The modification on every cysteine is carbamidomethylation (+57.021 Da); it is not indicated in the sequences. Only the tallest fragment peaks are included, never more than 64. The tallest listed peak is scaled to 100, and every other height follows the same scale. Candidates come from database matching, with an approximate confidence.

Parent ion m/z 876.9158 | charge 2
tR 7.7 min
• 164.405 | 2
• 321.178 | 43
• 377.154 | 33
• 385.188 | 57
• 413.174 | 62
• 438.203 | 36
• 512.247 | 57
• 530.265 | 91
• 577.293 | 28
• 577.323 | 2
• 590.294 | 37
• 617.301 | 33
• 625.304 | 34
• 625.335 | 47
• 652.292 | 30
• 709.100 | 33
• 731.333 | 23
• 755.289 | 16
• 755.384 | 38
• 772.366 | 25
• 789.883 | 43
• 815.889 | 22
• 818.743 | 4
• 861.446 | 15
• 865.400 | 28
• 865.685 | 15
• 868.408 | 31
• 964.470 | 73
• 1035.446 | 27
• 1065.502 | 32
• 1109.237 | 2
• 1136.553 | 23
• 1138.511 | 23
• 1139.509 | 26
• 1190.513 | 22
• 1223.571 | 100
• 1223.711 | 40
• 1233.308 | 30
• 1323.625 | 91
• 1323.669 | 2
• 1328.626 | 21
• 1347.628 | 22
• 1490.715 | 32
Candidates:
1. GTSGQVSATVNQSQSSSK, probability 0.90
Modifications: none
Formula: C68H117N23O31
Theoretical neutral mass: 1751.8286 Da
Mass error: -6.6 ppm
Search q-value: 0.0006
Protein's organism: Mus musculus
Order not shown by the fragments: G1-V6, N11-S15, S16-K18
Ion assignments:
y3: 321.178
b5-H2O: 413.174
b6-H2O: 512.247
b6: 530.265
b7: 617.301
y8: 865.400
prec-NH3^2+: 868.408
y9: 964.470
y10: 1065.502
y11: 1136.553
y12: 1223.571
b14-NH3: 1328.626
y15-NH3: 1490.715

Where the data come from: The sample was obtained from Mus musculus. The sample: method: nanoLC-MS/MS, timsTOF Pro. Proteolysis: trypsin.